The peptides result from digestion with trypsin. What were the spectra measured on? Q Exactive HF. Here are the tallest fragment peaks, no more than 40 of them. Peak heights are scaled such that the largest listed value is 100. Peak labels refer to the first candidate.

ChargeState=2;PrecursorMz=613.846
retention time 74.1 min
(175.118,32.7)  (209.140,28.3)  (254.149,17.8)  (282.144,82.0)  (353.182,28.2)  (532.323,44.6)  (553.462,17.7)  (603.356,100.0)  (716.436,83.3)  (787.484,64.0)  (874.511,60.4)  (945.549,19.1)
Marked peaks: 175.12 [y1] | 532.32 [y4] | 603.36 [y5] | 716.44 [y6] | 787.48 [y7] | 874.51 [y8] | 945.55 [y9] | 282.14 [b3] | 353.18 [b4] | 254.15 [a3]
Peptide call: [-17.0265]-QAVASAIATQKR, probability 99%
Modified residues: cyclisation to pyroglutamate on the N-terminus
Chemical formula: C52H91N17O17
Calculated mass: 1225.6779 Da
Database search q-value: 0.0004